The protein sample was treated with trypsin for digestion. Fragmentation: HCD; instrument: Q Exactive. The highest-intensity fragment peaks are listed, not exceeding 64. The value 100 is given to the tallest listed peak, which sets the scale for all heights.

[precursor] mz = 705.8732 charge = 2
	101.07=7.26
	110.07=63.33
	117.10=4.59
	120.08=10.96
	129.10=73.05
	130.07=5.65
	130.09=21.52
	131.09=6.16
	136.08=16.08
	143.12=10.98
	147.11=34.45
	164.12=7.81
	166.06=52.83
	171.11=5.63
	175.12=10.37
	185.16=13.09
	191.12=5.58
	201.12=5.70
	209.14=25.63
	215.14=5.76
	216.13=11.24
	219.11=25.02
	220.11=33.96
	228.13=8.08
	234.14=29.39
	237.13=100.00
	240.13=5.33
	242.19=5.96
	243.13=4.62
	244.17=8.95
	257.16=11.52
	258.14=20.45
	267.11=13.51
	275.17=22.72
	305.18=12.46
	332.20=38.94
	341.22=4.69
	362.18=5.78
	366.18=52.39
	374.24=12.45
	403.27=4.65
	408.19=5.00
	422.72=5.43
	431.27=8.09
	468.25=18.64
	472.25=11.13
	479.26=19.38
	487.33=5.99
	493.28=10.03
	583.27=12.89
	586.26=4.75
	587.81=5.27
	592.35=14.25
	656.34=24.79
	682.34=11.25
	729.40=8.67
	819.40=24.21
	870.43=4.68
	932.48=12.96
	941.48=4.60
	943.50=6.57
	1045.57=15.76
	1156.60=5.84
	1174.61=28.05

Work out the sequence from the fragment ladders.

Precursor record: m/z 705.8732 | charge 2+ | neutral mass 1409.732 Da.

y ions: C-terminus first, starting mass water plus a proton (19.018):
y1 147.11: +128.09 = K
y2 234.14: +87.03 = S
y3 305.18: +71.04 = A
y4 468.25: +163.07 = Y
y5 583.27: +115.02 = D
y6 682.34: +99.07 = V
y7 819.40: +137.06 = H
y8 932.48: +113.08 = L/I
y9 1045.57: +113.09 = L/I
y10 1174.61: +129.04 = E
End of the y ladder to MH+: 236.13 = a gap that could be H + V

The b ladder begins at 1.007 (a proton) and is read from the N-terminus:
b2 237.13: +236.12 = a gap that could be H + V
b3 366.18: +129.05 = E
b4 479.26: +113.08 = L/I
b5 592.35: +113.09 = L/I
b6 729.40: +137.05 = H
b8 943.50: +214.10 = a gap that could be D + V

Putting the steps together: <gap 236.12>ELLHVDYASK. This is not a full sequence. L = Leu or Ile.

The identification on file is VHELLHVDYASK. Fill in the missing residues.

236.12 Da is VH, whose residues add up to 236.127.
The whole peptide comes to 1409.730 Da, against 1409.732 measured.

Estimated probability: 99%
Fragment assignments:
147.11: y1
234.14: y2
305.18: y3
468.25: y4
583.27: y5
682.34: y6
819.40: y7
932.48: y8
1045.57: y9
1174.61: y10
587.81: y10++
656.34: y11++
237.13: b2
366.18: b3
479.26: b4
592.35: b5
729.40: b6
943.50: b8
472.25: b8++
129.10: y1-H2O
130.09: y1-NH3
216.13: y2-H2O
1156.60: y10-H2O
209.14: a2
215.14: int(EL-CO)
243.13: int(EL)
267.11: int(HE)
493.28: int(HELL)
110.07: immonium H
136.08: immonium Y